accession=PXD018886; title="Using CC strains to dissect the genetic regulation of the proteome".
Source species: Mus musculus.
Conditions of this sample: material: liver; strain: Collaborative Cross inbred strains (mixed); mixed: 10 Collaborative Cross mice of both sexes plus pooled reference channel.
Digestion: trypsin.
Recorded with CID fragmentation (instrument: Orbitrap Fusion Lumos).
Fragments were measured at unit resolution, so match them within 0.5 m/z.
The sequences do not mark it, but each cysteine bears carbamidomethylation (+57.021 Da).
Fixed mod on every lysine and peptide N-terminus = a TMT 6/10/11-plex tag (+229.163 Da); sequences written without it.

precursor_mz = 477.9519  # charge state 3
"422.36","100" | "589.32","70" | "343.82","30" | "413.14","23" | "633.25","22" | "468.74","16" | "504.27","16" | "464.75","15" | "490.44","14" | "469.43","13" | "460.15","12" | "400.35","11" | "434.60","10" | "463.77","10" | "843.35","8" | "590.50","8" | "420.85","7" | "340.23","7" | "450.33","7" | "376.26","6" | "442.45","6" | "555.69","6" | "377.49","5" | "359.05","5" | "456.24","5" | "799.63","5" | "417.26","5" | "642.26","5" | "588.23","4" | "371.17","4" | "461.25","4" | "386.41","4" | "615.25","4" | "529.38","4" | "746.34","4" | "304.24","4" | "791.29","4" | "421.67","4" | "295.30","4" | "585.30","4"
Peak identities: y2 = 304.24 | b4++ = 343.82 | b5++ = 400.35 | y7-H2O++ = 413.14 | y3 = 417.26 | y7++ = 422.36 | b6++ = 464.75 | b2 = 490.44 | y4 = 504.27 | b3 = 589.32 | b3 13C = 590.50 | y5 = 633.25 | y6 = 746.34 | b5 = 799.63 | y7 = 843.35
Interpretation: FLVPIESIER
ID confidence: confident
Monoisotopic mass: 1430.8336 Da
Mass error: +0.2 ppm
Bond coverage: 7 of 9
Source protein: Endonuclease G, mitochondrial (Endog, O08600)
Protein's organism: Mus musculus
Order taken from the database: F1-L2, E9-R10